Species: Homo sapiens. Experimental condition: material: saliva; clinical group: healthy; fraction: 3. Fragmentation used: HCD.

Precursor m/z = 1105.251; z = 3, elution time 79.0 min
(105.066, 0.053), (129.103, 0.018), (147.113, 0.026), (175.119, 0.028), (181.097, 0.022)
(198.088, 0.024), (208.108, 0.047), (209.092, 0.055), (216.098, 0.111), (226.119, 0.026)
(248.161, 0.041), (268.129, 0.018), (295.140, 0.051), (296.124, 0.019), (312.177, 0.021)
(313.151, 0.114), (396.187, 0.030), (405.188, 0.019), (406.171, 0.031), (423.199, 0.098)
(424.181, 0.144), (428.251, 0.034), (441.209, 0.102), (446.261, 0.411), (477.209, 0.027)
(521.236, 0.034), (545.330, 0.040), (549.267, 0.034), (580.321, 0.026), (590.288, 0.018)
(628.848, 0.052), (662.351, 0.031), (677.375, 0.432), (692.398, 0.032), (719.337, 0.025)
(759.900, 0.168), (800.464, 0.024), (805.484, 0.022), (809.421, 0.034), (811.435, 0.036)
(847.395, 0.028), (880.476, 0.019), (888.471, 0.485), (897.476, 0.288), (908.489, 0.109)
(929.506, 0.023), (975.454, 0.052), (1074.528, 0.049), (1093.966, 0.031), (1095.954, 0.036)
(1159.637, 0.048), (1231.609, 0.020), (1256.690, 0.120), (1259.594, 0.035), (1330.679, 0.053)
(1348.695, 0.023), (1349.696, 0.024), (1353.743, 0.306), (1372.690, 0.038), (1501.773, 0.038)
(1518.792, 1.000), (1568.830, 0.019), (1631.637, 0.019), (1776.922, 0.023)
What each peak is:
m/z 147.113: y(1)
m/z 248.161: y(2)
m/z 446.261: y(4)
m/z 545.330: y(5)
m/z 692.398: y(6)
m/z 805.484: y(7)
m/z 1159.637: y(10)
m/z 580.321: y(10)++
m/z 1256.690: y(11)
m/z 628.848: y(11)++
m/z 1353.743: y(12)
m/z 677.375: y(12)++
m/z 1568.830: y(14)
m/z 897.476: y(16)++
m/z 129.103: y(1)-H2O
m/z 428.251: y(4)-H2O
m/z 1776.922: y(16)-NH3
m/z 888.471: y(16)-H2O++
m/z 198.088: internal SQ-H2O
m/z 216.098: internal SQ
m/z 226.119: internal PQ
m/z 295.140: internal QPS-H2O
m/z 313.151: internal QPS
m/z 441.209: internal QPSQ
m/z 549.267: internal PPPQE
m/z 662.351: internal PPPQEI
First choice: FTPPPQLQQQQVKQPSQPPPQEIFVPTTK (90%)
Elemental formula: C152H237N39O44
Matched intensity: 53%
Taxon: Homo sapiens
Observed mass: 3312.731 Da